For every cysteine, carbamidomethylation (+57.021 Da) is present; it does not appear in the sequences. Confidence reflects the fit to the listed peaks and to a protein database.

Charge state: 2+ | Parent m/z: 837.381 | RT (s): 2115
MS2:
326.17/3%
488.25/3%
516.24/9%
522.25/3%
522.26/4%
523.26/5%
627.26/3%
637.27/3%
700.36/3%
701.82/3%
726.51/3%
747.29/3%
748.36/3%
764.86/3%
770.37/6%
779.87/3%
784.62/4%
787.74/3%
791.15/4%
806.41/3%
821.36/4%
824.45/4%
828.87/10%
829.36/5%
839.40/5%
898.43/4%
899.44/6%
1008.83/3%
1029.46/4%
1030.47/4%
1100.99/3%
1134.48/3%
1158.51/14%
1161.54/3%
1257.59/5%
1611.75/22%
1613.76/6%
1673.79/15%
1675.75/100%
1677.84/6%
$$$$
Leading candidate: SNTNVEMGATFPDYK [0.90]
Modified residues: none
Monoisotopic mass: 1672.7403 Da
Explained intensity: 23%
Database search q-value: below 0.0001
Assigned peaks: [(522.26, "y4+"), (770.37, "y6+"), (898.43, "y8+"), (1029.46, "y9+"), (1158.51, "y10+"), (1257.59, "y11+"), (516.24, "b5+"), (627.26, "b6-H2O+"), (1134.48, "b11-H2O+"), (488.25, "a5+"), (828.87, "precursor-NH3++"), (1030.47, "y9+ iso1")]

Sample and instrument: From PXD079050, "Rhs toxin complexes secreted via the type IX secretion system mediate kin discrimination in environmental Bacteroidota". The specimen is from Chryseobacterium nematophagum. Recorded for this sample: material: culture supernatant (secreted proteins); genotype: wild type; time: overnight culture; extract: TCA precipitation. Digestion: trypsin. MS instrument: timsTOF HT.